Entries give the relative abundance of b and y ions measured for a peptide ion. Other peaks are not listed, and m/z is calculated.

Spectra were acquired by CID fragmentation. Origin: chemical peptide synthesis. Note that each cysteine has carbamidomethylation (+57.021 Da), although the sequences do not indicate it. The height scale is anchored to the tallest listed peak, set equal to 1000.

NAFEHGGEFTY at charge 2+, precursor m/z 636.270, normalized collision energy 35
m_z:182.081; height:40; label:y1
m_z:186.087; height:10; label:b2
m_z:283.129; height:250; label:y2
m_z:333.156; height:60; label:b3
m_z:430.197; height:100; label:y3
m_z:462.198; height:20; label:b4
m_z:495.209; height:60; label:b9 2+
m_z:543.730; height:110; label:y9 2+
m_z:545.733; height:1000; label:b10 2+
m_z:559.240; height:20; label:y4
m_z:579.249; height:40; label:y10 2+
m_z:599.257; height:30; label:b5
m_z:673.283; height:10; label:y6
m_z:713.300; height:30; label:b7
m_z:810.342; height:50; label:y7
m_z:842.343; height:250; label:b8
m_z:939.384; height:110; label:y8
m_z:989.411; height:510; label:b9
m_z:1086.453; height:210; label:y9
m_z:1090.459; height:360; label:b10

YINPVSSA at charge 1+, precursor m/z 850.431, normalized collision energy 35
m_z:264.119; height:20; label:y3
m_z:277.155; height:20; label:b2
m_z:363.187; height:20; label:y4
m_z:391.198; height:130; label:b3
m_z:460.240; height:1000; label:y5
m_z:488.250; height:50; label:b4
m_z:574.283; height:440; label:y6
m_z:587.319; height:390; label:b5
m_z:674.351; height:370; label:b6
m_z:761.383; height:430; label:b7

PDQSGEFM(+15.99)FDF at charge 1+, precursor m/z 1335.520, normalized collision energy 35
m_z:575.217; height:20; label:y4
m_z:614.242; height:110; label:b6
m_z:722.285; height:60; label:y5
m_z:761.310; height:160; label:b7
m_z:908.349; height:130; label:y7
m_z:995.382; height:90; label:y8
m_z:1055.414; height:170; label:b9
m_z:1123.440; height:90; label:y9
m_z:1170.441; height:1000; label:b10